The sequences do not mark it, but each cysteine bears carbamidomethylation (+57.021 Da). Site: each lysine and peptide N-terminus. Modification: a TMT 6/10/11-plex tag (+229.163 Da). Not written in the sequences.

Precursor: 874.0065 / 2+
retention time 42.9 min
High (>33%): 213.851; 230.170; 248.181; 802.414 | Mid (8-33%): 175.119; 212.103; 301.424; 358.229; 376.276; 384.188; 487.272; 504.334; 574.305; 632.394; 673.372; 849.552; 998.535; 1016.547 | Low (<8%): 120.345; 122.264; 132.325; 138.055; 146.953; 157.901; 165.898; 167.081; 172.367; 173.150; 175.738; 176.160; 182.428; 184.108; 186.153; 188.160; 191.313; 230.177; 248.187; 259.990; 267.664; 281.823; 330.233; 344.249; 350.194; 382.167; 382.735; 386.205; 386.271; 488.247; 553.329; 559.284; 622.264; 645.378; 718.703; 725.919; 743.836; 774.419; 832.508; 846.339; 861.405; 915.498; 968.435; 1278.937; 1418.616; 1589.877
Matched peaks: 376.276 [y1 +K], 504.334 [y2 +Q], 632.394 [y3 +Q], 832.508 [y5 +TV], 358.229 [b1 +Q], 487.272 [b2 +E], 574.305 [b3 +S], 673.372 [b4 +V], 802.414 [b5 +E], 915.498 [b6 +L], 1016.547 [b7 +T], 998.535 [b7-H2O], 330.233 [a1], 645.378 [a4], 774.419 [a5], 230.170 [tag ion]
Matches:
1) QESVELTVQQK: 99%
Mods: only the fixed ones; Formula: C70[13C]8H133N17[15N]2O25; Theoretical neutral mass: 1745.9929 Da; Precursor mass error: +3.2 ppm; Intensity explained: 44%; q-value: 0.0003; Species: Mus musculus; Neutral mass: 1745.998 Da; Residues whose order the peaks leave open: none

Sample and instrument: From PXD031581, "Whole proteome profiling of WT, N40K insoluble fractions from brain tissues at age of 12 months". The analysed material came from Mus musculus. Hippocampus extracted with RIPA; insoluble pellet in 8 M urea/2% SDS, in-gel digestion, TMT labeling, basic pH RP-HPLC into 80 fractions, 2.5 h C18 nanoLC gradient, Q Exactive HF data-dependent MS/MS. Experimental condition: run type: fraction series; material: hippocampus; time: 12 months of age; extract: RIPA-insoluble fraction (8 M urea, 2% SDS); tmt mix: wild type and N40K transgenic; fraction: 34. The peptides result from digestion with trypsin. Acquisition: HCD on Q Exactive HF.